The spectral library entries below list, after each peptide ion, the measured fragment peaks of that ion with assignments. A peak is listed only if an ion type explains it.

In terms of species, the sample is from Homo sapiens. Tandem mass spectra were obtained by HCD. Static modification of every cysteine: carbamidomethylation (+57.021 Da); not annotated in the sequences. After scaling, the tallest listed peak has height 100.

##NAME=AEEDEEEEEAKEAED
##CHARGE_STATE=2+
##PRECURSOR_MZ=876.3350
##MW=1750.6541
|m/e|Abund|assignment|
|---|---|---|
|201.0866|100|b2|
|245.0763|76|y2-H2O|
|173.0919|72|a2|
|591.2609|47|y5|
|259.0920|40|int. EE|
|356.1085|34|int. EED-H2O|
|241.0812|30|int. EE-H2O|
|330.1292|30|b3|
|662.2989|24|y6|
|374.1187|21|int. EED|
|458.2236|20|int. EEAK|
|388.1350|17|int. EEE|
|445.1547|17|b4|
|370.1232|17|int. EEE-H2O|
|920.3821|16|y8|
|200.1394|15|int. AK|
|312.1184|15|b3-H2O|
|1049.4235|14|y9|
|791.3416|14|y7|
|832.2817|12|b7|
|503.1589|12|int. EEDE|
|329.1812|11|int. EAK|
|1178.4697|11|y10|
|556.1871|11|b5-H2O|
|427.1461|9|b4-H2O|
|134.0449|9|y1|
|902.3771|9|y8-H2O|
|263.0878|9|y2|
|703.2446|9|b6|
|574.2013|8|b5|
|231.0977|8|int. EE-CO|
|459.1727|8|int. EEEA|
|685.2336|7|b6-H2O|
|1289.5132|7|b11|
|311.1717|7|int. EAK-H2O|
|1090.3778|7|b9|
|1489.5944|7|b13|
|1031.4259|7|y9-H2O|
|1271.4937|7|b11-H2O|
|573.2543|7|y5-H2O|
|1418.5670|6|b12|
|773.3331|6|y7-H2O|
|1400.5524|6|b12-H2O|
|517.1783|6|int. EEEE|
|1307.5272|6|y11|
|961.3337|6|b8|
|1422.5577|6|y12|
|183.0764|5|b2-H2O|
|417.1640|5|a4|
Conf.: firm, 99%

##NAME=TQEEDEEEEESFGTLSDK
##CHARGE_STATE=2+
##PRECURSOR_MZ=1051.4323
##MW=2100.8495
|m/e|Abund|assignment|
|---|---|---|
|230.1139|100|b2|
|620.3260|58|y6|
|854.4260|52|y8|
|349.1722|51|y3|
|1112.5125|42|y10|
|1241.5541|42|y11|
|359.1567|38|b3|
|983.4699|33|y9|
|462.2564|32|y4|
|767.3936|31|y7|
|259.0928|29|int. EE|
|1370.5968|28|y12|
|1614.6691|23|y14|
|129.1026|21|y1-H2O|
|1499.6395|20|y13|
|241.0823|20|int. EE-H2O|
|231.0979|19|int. EE-CO|
|1872.7532|18|y16|
|1743.7117|18|y15|
|147.1129|17|y1|
|245.0769|17|int. ED|
|356.1091|16|int. EED-H2O|
|488.1992|16|b4|
|563.3044|16|y5|
|374.1197|15|int. EED|
|262.1400|14|y2|
|603.2276|14|b5|
|102.0555|12|imm E|
|342.1298|11|b3-NH3|
|258.1089|11|int. QE|
|714.2593|11|b6-H2O|
|213.0874|11|b2-NH3|
|212.1033|11|b2-H2O|
|341.1468|10|b3-H2O|
|585.2164|10|b5-H2O|
|370.1244|10|int. EEE-H2O|
|173.1289|9|int. LS-CO|
|1223.5397|9|y11-H2O|
|1352.5881|8|y12-H2O|
|861.3081|8|b7|
|202.1186|8|a2|
|732.2703|8|b6|
|586.2040|8|b5-NH3|
|965.4562|8|y9-H2O|
|201.1237|7|int. LS|
|1094.4985|7|y10-H2O|
|1481.6290|7|y13-H2O|
|130.0863|7|y1-NH3|
|503.1624|7|int. EEDE|
|388.1350|6|int. EEE|
|387.1511|6|int. QEE|
|332.1453|6|y3-NH3|
|217.0820|6|int. ES|
|471.1727|5|b4-NH3|
|1854.7339|5|y16-H2O|
|1726.6981|5|y15-NH3|
|843.3025|5|b7-H2O|
|1042.9274|5|precursor-NH3 2+|
|991.9091|5|y17-H2O 2+|
|470.1885|5|b4-H2O|
|369.1414|4|int. QEE-H2O|
|101.0714|4|imm Q|
|460.2044|4|a4|
Conf.: firm, 99%

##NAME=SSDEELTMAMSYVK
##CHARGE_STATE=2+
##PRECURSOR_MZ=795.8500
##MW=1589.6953
|m/e|Abund|assignment|
|---|---|---|
|930.4448|100|y8|
|1043.5275|62|y9|
|698.3574|57|y6|
|829.3937|43|y7|
|496.2772|31|y4|
|627.3232|25|y5|
|147.1135|21|y1|
|1172.5715|21|y10|
|245.0777|20|int. DE|
|272.0878|20|b3-H2O|
|374.1208|19|int. DEE|
|129.1028|16|y1-H2O|
|187.1449|14|int. LT-CO|
|136.0760|13|imm Y|
|548.1840|13|b5|
|409.2448|13|y3|
|401.1310|12|b4-H2O|
|530.1760|11|b5-H2O|
|419.1437|10|b4|
|964.4077|10|b9|
|130.0868|10|y1-NH3|
|290.0981|9|b3|
|215.1402|6|int. LT|
|356.1101|6|int. DEE-H2O|
|259.0938|5|int. EE|
|175.0725|5|b2|
|157.0611|5|b2-H2O|
|661.2628|5|b6|
|744.3096|4|b7-H2O|
|643.2571|4|b6-H2O|
|520.1906|4|a5|
|246.1830|4|y2|
|147.0763|4|a2|
|251.1048|4|int. SY|
Conf.: good, 90%